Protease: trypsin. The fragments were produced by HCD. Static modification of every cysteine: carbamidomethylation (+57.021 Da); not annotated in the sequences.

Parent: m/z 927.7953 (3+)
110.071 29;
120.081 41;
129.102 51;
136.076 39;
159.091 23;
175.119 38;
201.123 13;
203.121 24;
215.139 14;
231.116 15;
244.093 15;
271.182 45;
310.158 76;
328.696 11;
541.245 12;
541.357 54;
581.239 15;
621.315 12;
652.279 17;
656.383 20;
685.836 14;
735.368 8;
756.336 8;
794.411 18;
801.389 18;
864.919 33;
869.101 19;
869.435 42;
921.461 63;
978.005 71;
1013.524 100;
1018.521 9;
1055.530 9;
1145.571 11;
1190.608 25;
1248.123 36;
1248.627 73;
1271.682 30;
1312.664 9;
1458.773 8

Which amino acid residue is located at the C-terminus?
That is arginine (R).

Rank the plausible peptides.
1. SAQDK(+226.08)ALLQMVEAAGAAEDDPLRR [0.90]

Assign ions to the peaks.
175.119 (y1); 541.357 (y4); 271.182 (y4(2+)); 656.383 (y5); 328.696 (y5(2+)); 621.315 (y12(2+)); 685.836 (y13(2+)); 735.368 (y14(2+)); 864.919 (y16(2+)); 921.461 (y17(2+)); 978.005 (y18(2+)); 1013.524 (y19(2+)); 1190.608 (y20(2+)); 1248.123 (y21(2+)); 756.336 (b5); 203.121 (int(MV-CO)); 231.116 (int(MV)); 244.093 (int(QD)); 541.245 (int(DK(+226.08)A)); 1248.627 (y21(2+) 13C)

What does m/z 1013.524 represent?
The peak at m/z 1013.524 is y19(2+): the last 19 residues (ALLQMVEAAGAAEDDPLRR), charge 2+.

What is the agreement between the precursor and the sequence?
Theoretical m/z 927.7935; mass error +2.0 ppm.